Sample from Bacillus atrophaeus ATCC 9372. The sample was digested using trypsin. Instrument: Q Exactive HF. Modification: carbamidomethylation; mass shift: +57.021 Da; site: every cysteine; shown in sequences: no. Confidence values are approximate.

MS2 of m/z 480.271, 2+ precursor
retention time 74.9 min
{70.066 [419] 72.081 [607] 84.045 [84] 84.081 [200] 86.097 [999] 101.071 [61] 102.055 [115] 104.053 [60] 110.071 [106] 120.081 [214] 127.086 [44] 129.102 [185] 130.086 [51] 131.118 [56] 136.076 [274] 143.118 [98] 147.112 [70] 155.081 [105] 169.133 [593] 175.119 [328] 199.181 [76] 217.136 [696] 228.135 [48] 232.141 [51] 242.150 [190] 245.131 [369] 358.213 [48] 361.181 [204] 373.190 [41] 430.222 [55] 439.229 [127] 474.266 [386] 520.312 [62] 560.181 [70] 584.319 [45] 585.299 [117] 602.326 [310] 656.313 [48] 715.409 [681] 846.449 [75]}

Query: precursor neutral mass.
958.527 Da, i.e. (m/z − 1.00728) × 2.

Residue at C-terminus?
Arginine, written R.

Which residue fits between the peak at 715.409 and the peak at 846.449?
That is a gap of 131.040, so it matches methionine (M) (residue mass 131.040).

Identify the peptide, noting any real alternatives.
LMLQIADR
How sure: 0.99
Could also be: none close

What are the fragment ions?
86.097: imm L/I
217.136: a2
715.409: y6
474.266: y4
245.131: b2
175.119: y1
602.326: y5
361.181: y3
242.150: internal LQ
585.299: y5-NH3
84.045: imm Q-NH3
846.449: y7
101.071: imm Q
104.053: imm M
358.213: b3
584.319: y5-H2O
373.190: internal MLQ

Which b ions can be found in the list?
b2 and b3.

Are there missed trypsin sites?
Zero.

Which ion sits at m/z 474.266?
The peak at m/z 474.266 comes from y4, that is, the last 4 residues (IADR), charge 1+.